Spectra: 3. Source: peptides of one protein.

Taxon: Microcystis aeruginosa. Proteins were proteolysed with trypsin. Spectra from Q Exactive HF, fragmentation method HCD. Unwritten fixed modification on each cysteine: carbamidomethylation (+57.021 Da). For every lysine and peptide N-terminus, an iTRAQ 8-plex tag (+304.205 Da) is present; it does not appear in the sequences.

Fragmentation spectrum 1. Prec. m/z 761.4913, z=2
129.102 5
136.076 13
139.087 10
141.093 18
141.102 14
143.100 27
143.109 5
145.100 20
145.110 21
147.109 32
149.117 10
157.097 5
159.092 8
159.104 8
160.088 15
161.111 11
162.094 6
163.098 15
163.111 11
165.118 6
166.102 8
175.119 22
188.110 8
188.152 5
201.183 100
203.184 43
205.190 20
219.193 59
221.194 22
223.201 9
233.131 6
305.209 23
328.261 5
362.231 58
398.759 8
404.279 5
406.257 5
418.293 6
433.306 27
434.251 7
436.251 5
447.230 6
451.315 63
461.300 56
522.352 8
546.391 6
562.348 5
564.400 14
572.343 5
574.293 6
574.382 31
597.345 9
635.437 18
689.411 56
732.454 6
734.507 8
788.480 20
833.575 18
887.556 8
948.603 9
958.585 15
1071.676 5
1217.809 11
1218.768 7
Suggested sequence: GVLN(deam)VVAIK (secure, 99%)
Marked peaks: 451.315 (y1) | 362.231 (b1) | 461.300 (b2) | 689.411 (b4) | 574.382 (b3) | 433.306 (a2) | 305.209 (tag ion) | 788.480 (b5) | 635.437 (y3) | 833.575 (y5) | 958.585 (b7) | 564.400 (y2) | 948.603 (y6) | 887.556 (b6) | 734.507 (y4) | 546.391 (a3) | 1071.676 (b8)

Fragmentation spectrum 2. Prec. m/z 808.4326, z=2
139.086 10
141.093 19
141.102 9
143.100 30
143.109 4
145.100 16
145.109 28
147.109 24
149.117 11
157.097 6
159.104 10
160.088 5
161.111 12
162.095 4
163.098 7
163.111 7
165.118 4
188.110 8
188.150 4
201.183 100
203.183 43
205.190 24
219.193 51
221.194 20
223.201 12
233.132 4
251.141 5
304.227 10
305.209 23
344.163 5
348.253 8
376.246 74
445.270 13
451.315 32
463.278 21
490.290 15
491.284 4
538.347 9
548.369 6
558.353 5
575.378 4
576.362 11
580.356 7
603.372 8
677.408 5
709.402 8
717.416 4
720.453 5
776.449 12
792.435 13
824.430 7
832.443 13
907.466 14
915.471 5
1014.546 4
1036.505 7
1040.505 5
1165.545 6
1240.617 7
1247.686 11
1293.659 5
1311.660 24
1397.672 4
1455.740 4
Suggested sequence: ASLTN(deam)DEEK (secure, 99%)
Marked peaks: 376.246 (b1) | 451.315 (y1) | 305.209 (tag ion) | 463.278 (b2) | 907.466 (b6) | 792.435 (b5) | 445.270 (b2-H2O) | 576.362 (b3) | 709.402 (y3) | 348.253 (a1) | 1240.617 (y8) | 824.430 (y4) | 580.356 (y2) | 1036.505 (b7) | 1165.545 (b8) | 548.369 (a3) | 558.353 (b3-H2O) | 1040.505 (y6) | 677.408 (b4)

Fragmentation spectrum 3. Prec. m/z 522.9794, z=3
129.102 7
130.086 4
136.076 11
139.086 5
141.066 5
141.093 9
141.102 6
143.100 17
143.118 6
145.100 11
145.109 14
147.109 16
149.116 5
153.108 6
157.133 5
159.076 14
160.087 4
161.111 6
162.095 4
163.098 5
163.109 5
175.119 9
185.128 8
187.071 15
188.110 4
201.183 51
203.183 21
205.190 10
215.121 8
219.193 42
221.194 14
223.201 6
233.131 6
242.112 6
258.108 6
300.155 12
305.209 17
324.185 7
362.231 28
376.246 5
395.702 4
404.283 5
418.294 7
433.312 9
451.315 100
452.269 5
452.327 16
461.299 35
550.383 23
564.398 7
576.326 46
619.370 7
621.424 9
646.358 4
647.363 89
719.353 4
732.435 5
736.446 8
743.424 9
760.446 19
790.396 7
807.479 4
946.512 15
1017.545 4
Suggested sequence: GVN(deam)ALADAVK (secure, 99%)
Marked peaks: 451.315 (y1) | 647.363 (b4) | 576.326 (b3) | 461.299 (b2) | 362.231 (b1) | 550.383 (y2) | 760.446 (b5) | 305.209 (tag ion) | 946.512 (b7) | 187.071 (int. N(deam)A) | 159.076 (int. N(deam)A-CO) | 300.155 (int. N(deam)AL) | 621.424 (y3) | 743.424 (b5-NH3) | 185.128 (int. AL) | 736.446 (y4) | 619.370 (a4) | 258.108 (int. ADA) | 157.133 (int. AL-CO) | 452.269 (y6-NH3²⁺) | 807.479 (y5) | 1017.545 (b8)

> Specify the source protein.
Chaperonin GroEL (groEL2, B0JMZ9).

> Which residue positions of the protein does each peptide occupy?
GVNALADAVK (18-27), GVLNVVAIK (267-275), ASLTNDEEK (431-439).

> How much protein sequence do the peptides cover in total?
They cover 5% of the protein, 28 of its 557 residues.